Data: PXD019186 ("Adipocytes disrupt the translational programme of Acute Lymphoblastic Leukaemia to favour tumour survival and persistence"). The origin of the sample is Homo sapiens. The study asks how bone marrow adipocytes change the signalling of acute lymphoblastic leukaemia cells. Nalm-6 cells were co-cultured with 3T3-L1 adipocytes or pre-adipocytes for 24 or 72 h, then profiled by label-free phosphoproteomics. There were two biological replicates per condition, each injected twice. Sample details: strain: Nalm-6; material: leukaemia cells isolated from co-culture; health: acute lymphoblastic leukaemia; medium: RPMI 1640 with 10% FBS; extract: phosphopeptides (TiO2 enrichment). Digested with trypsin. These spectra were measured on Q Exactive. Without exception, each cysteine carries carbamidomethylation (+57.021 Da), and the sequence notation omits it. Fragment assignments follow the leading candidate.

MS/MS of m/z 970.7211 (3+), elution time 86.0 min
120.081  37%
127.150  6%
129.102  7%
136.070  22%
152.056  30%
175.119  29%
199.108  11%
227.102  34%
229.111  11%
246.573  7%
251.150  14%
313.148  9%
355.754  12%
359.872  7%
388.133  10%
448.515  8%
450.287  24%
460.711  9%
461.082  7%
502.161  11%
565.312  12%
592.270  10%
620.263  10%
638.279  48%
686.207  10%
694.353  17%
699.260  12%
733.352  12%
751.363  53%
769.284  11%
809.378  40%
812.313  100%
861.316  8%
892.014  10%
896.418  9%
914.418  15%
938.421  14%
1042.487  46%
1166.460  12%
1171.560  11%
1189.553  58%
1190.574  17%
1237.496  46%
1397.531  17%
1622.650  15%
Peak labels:
120.081,immonium F
175.119,y(1)
199.108,PE-CO internal
227.102,PE internal
251.150,IH internal
388.133,b(3)
450.287,y(3)
460.711,y(7)-H2O²⁺
502.161,PECD internal
565.312,y(4)
620.263,b(5)-H2O
638.279,b(5)
694.353,y(5)
699.260,y(11)-H3PO4²⁺
733.352,b(6)-H2O
751.363,b(6)
809.378,y(6)
812.313,y(13)-H3PO4²⁺
896.418,b(7)-H2O
914.418,b(7)
938.421,y(7)
1042.487,b(8)
1189.553,b(9)
1237.496,y(10)-H3PO4
1397.531,y(11)-H3PO4
Assignment: EEEIHIYQFPECDS[Phospho]DEDEDFKR
Confidence: 99%
Close rivals: nothing close
Mods: phosphorylation on S14
Formula: C121H173N30O50PS
Monoisotopic mass: 2909.1375 Da
Mass error: +1.4 ppm
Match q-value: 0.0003
Protein: Septin-1 (SEPTIN1, Q8WYJ6)
Species: Homo sapiens
Observed mass: 2909.141 Da